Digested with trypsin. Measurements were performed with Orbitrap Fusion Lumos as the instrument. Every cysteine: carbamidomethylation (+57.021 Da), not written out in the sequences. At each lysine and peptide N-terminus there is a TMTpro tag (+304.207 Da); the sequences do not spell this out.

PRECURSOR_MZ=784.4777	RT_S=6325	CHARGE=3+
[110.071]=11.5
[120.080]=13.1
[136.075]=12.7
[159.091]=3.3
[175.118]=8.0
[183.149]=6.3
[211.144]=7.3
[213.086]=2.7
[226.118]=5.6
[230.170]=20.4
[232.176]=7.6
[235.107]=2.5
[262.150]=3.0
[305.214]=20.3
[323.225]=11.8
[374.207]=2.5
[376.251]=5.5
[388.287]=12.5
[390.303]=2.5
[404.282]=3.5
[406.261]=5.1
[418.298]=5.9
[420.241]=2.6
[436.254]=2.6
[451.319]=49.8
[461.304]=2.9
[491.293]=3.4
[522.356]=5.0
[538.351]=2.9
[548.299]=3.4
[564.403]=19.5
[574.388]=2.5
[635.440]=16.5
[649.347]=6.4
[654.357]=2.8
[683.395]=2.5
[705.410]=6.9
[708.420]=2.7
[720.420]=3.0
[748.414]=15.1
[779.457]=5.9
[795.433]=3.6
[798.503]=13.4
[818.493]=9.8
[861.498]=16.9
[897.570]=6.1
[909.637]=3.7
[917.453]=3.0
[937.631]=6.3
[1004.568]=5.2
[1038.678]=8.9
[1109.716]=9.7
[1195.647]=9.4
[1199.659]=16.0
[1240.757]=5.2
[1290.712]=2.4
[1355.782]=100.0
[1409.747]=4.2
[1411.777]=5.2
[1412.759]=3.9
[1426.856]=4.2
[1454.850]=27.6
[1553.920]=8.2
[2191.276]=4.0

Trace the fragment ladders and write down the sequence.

Precursor neutral mass is 2350.411 Da (m/z 784.4777, charge state 3+).

y series read C-terminus first; origin at water plus a proton (19.018):
y1 451.319: +432.301 = K(+304.21)
y2 564.403: +113.084 = L/I
y3 635.440: +71.037 = A
y4 798.503: +163.063 = Y
y5 897.570: +99.067 = V
From the last y ion up to MH+: 1453.85 = an unread stretch

Reading from the N-terminal end, the b series starts at a proton (1.007):
b 937.631: +936.624 = an unread stretch
b 1038.678: +101.047 = T
b 1109.716: +71.038 = A
b 1240.757: +131.041 = M
b 1355.782: +115.025 = D
b 1454.850: +99.068 = V
b 1553.920: +99.070 = V

These steps get as far as <936.624>TAMDVVYALK, leaving the gaps open. L = Leu or Ile.

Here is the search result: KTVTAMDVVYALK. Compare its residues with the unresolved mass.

936.624: [TMTpro]-K[TMTpro]TV, 936.625 by calculation
Peptide mass: 2350.412 Da (calculated).

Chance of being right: 95%
Labelled peaks:
* 136.075 = imm(Y)
* 235.107 = internal YA
* 305.214 = whole tag
* 451.319 = y1
* 564.403 = y2
* 635.440 = y3
* 798.503 = y4
* 897.570 = y5
* 909.637 = a3
* 937.631 = b3
* 1038.678 = b4
* 1109.716 = b5
* 1240.757 = b6
* 1355.782 = b7
* 1426.856 = a8
* 1454.850 = b8
* 1553.920 = b9